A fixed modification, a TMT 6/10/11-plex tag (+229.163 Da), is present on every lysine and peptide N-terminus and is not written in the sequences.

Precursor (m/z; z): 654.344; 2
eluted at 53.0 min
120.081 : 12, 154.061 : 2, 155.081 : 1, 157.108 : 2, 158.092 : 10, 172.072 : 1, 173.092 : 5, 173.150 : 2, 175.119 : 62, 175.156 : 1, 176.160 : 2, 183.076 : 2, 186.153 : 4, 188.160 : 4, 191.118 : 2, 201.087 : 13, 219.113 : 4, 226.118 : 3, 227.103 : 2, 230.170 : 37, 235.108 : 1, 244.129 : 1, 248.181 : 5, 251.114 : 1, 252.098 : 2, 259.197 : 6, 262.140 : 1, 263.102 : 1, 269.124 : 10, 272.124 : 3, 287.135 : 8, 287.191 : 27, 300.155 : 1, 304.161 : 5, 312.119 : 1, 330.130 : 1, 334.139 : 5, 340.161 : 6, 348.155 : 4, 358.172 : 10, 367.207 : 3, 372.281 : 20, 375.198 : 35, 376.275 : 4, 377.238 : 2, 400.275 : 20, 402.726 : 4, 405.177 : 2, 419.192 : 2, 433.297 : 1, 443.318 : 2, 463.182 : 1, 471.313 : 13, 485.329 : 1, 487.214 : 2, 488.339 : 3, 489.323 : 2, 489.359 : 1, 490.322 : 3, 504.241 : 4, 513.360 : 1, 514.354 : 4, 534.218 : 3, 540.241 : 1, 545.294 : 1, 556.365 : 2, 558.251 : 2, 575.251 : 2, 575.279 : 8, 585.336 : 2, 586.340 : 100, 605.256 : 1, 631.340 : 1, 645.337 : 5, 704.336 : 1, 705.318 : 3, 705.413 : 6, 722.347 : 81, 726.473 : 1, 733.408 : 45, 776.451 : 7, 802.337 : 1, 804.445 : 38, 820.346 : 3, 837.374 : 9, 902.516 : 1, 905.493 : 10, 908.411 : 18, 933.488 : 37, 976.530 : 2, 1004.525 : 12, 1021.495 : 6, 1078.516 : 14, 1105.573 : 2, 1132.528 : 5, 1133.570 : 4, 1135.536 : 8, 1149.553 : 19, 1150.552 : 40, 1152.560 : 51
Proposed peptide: GIADFAEAER, 0.99
Modifications: only the fixed ones; Molecular formula: C54[13C]4H91N14[15N]O19; Theoretical neutral mass: 1306.6720 Da; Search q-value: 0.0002; Order not shown by the fragments: none
Explained peaks:
175.12: y1+
304.16: y2+
375.20: y3+
504.24: y4+
575.28: y5+
722.35: y6+
837.37: y7+
419.19: y7++
908.41: y8+
1021.50: y9+
287.19: b1+
400.28: b2+
471.31: b3+
586.34: b4+
733.41: b5+
804.45: b6+
933.49: b7+
1004.53: b8+
1133.57: b9+
157.11: y1-H2O+
158.09: y1-NH3+
287.14: y2-NH3+
358.17: y3-NH3+
487.21: y4-NH3+
558.25: y5-NH3+
704.34: y6-H2O+
705.32: y6-NH3+
820.35: y7-NH3+
259.20: a1+
372.28: a2+
443.32: a3+
705.41: a5+
776.45: a6+
905.49: a7+
976.53: a8+
1105.57: a9+
645.34: p-H2O++
173.09: internal AE-CO
183.08: internal AE-H2O
191.12: internal FA-CO
201.09: internal AE
219.11: internal FA
235.11: internal DF-CO
263.10: internal DF
272.12: internal AEA
300.16: internal IAD
312.12: internal EAE-H2O
330.13: internal EAE
334.14: internal ADF
348.16: internal FAE
405.18: internal ADFA
463.18: internal DFAE
120.08: imm(F)
230.17: intact tag

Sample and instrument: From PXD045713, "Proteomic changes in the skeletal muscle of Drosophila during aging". The analysed material came from Drosophila melanogaster. The sample: run type: fraction series; strain: w1118; material: thorax (skeletal muscle), male; mixed conditions: age 1 week and 8 weeks; fraction: 8. The protein sample was treated with trypsin for digestion. Precursors were fragmented using HCD; instrument: Orbitrap Fusion.